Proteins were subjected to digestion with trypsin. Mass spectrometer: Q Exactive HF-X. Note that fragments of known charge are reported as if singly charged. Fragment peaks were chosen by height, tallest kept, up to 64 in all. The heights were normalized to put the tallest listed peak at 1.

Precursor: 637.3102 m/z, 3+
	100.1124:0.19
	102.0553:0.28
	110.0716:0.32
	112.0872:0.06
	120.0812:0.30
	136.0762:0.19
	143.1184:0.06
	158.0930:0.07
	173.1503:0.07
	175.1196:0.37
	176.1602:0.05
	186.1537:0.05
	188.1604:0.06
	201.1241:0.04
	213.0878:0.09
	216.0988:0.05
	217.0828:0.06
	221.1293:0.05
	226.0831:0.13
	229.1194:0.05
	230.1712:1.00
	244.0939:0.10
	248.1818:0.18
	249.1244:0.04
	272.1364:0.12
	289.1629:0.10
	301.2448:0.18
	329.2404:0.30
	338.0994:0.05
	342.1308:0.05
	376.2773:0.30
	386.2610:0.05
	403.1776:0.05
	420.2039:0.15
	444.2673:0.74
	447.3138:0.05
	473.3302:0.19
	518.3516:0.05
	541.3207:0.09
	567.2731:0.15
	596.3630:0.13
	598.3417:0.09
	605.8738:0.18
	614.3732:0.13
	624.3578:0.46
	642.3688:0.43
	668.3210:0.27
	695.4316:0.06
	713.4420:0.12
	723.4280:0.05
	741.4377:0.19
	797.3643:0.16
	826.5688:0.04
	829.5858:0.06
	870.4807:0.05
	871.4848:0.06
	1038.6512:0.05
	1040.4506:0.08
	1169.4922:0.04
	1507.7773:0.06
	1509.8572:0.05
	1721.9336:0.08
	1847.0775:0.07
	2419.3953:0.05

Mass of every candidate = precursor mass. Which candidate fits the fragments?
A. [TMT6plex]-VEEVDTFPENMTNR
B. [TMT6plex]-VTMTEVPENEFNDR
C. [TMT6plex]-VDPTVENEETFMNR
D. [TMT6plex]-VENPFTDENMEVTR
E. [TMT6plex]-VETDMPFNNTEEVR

Candidate C.

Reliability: 99%
Interpreted peaks: 102.06 -> immonium E | 112.09 -> immonium R-NH3 | 120.08 -> immonium F | 158.09 -> y1-NH3 | 175.12 -> y1 | 201.12 -> internal TV | 213.09 -> internal DP | 216.10 -> internal EN-CO | 221.13 -> internal TF-CO | 226.08 -> internal EN-H2O | 229.12 -> internal VE | 230.17 -> whole tag | 244.09 -> internal EN | 249.12 -> internal TF | 272.14 -> y2-NH3 | 289.16 -> y2 | 301.24 -> a1 | 329.24 -> b1 | 403.18 -> y3-NH3 | 420.20 -> y3 | 444.27 -> b2 | 541.32 -> b3 | 567.27 -> y4 | 614.37 -> a4 | 624.36 -> b4-H2O | 642.37 -> b4 | 668.32 -> y5 | 713.44 -> a5 | 723.43 -> b5-H2O | 741.44 -> b5 | 797.36 -> y6 | 870.48 -> b6 | 1040.45 -> y8 | 1169.49 -> y9